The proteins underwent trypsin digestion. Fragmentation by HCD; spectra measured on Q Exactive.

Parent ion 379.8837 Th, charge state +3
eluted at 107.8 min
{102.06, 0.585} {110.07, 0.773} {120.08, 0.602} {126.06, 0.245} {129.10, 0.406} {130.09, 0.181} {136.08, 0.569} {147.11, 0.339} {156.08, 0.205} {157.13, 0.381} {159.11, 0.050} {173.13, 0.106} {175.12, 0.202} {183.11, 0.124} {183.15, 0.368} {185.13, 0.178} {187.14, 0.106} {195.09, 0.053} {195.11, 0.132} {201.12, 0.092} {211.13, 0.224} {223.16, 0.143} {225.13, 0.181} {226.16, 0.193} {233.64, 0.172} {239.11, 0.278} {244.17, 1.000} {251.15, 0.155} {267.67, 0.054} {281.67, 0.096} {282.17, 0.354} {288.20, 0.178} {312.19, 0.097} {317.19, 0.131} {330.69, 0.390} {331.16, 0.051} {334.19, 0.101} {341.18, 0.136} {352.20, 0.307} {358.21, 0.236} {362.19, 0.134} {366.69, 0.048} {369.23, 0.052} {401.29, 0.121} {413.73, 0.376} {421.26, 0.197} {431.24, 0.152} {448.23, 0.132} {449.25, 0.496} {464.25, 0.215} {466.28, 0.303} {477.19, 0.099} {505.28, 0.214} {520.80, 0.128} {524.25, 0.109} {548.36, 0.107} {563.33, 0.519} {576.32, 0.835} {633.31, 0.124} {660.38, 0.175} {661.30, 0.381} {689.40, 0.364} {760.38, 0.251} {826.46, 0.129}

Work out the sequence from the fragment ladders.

The precursor, m/z 379.8837 with charge state 3+, has neutral mass 1136.629 Da.

y series from the C-terminal end, starting value H2O + H+ (19.018):
y1 147.11: +128.09 = K
y2 244.17: +97.06 = P
y3 358.21: +114.04 = N
y4 505.28: +147.07 = F
y5 576.32: +71.04 = A
y6 689.40: +113.08 = L/I
y7 826.46: +137.06 = H
From the end of the y ladder to the whole peptide (MH+): 311.18 = unidentified residues

From the N-terminus, the b series, with one proton (1.007) as its origin:
b? 312.19: +311.18 = unidentified residues
b? 449.25: +137.06 = H

Reading, N- to C-terminus: [311.18]HLAFNPK (unresolved stretches are given as masses). Each L may be isoleucine.

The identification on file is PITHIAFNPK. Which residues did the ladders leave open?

PIT accounts for the 311.18 gap (calc. 311.185).
Total: 1136.634 Da calculated, 1136.629 Da from the precursor.

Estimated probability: 99%
Marked peaks: 110.07 imm H, 120.08 imm F, 129.10 y1-H2O, 130.09 y1-NH3, 147.11 y1, 157.13 int IA-CO, 183.15 a2, 185.13 int IA, 223.16 int HI-CO, 225.13 b4++, 226.16 y2-H2O, 239.11 int TH, 244.17 y2, 251.15 int HI, 281.67 b5++, 312.19 b3, 317.19 b6++, 334.19 int ITH-H2O, 341.18 y3-NH3, 352.20 int ITH, 358.21 y3, 413.73 y7++, 421.26 a4, 431.24 b4-H2O, 449.25 b4, 464.25 y8++, 505.28 y4, 520.80 y9++, 576.32 y5, 689.40 y6, 826.46 y7